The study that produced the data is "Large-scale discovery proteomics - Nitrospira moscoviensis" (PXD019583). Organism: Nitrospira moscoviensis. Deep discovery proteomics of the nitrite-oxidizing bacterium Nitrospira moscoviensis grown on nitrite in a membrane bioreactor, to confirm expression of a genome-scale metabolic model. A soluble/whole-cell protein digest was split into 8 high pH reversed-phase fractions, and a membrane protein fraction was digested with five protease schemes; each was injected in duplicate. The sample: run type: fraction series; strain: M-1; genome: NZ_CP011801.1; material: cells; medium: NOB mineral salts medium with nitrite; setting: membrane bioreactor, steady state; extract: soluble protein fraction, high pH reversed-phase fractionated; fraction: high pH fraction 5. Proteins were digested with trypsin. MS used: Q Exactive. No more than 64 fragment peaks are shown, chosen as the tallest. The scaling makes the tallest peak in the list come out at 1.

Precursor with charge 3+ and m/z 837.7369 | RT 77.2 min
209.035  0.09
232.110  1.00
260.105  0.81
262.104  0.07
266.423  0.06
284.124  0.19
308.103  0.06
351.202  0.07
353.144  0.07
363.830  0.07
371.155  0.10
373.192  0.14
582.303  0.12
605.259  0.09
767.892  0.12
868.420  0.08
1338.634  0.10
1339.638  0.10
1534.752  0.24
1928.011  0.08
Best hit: C[Carbamidomethyl]VIPDASYAPVYHEVVEFC[Carbamidomethyl]KK (prob. 90%)
Molecular formula: C114H171N27O33S2
Explained intensity: 81%
Backbone bonds with an ion: 5 of 20
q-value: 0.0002
From protein: Isocitrate dehydrogenase [NADP] (idh, A0A0K2G8E9)
Position in protein: 376-396
Species: Nitrospira moscoviensis
Order taken from the database: C1-V2, P4-A9, P10-V11, Y12-E17, F18-K21
Labelled peaks: a2 (232.110) | b2 (260.105) | y12 (1534.752) | internal-PDA (284.124) | b3 (373.192) | y4 (582.303) | y12 2+ (767.892) | y10 M+1 (1339.638) | internal-PDAS (371.155) | y10 (1338.634) | internal-FC[Carbamidomethyl] (308.103)